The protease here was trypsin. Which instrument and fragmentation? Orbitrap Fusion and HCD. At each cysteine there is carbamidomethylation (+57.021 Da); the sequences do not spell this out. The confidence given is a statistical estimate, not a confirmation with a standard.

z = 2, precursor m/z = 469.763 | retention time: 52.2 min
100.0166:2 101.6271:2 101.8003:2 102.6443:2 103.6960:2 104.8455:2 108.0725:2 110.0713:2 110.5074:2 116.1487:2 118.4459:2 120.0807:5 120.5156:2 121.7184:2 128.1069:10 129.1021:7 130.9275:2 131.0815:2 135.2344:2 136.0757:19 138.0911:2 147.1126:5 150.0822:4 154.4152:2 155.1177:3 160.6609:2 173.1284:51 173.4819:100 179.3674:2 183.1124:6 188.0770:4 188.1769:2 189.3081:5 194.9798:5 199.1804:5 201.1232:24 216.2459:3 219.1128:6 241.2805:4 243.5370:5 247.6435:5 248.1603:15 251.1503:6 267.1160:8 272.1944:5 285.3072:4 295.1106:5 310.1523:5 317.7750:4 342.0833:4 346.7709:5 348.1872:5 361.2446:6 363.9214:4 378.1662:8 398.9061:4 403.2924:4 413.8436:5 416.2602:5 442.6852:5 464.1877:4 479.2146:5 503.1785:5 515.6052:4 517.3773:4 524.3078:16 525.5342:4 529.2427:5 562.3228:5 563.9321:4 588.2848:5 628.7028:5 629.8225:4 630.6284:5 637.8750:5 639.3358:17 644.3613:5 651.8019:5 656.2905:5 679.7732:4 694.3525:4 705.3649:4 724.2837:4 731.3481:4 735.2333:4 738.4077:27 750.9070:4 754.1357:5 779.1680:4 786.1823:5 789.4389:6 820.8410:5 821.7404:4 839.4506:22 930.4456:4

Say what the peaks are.
y1-18 (129.1021) | immonium Y (136.0757) | y1 (147.1126) | a2 (173.1284) | b2-18 (183.1124) | b2 (201.1232) | y2 (248.1603) | a3 (272.1944) | y3 (361.2446) | internal VDY (378.1662) | internal TVDY (479.2146) | y4 (524.3078) | y5 (639.3358) | y6 (738.4077) | y7 (839.4506)

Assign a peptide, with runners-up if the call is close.
VTVDYITK, 0.99

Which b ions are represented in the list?
b2.

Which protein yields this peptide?
Proteasome subunit alpha type (CHLRE_01g030850v5, A8HQI6), residues 104 to 111.

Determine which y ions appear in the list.
y1, y2, y3, y4, y5, y6 and y7.

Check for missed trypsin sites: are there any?
Count: 0.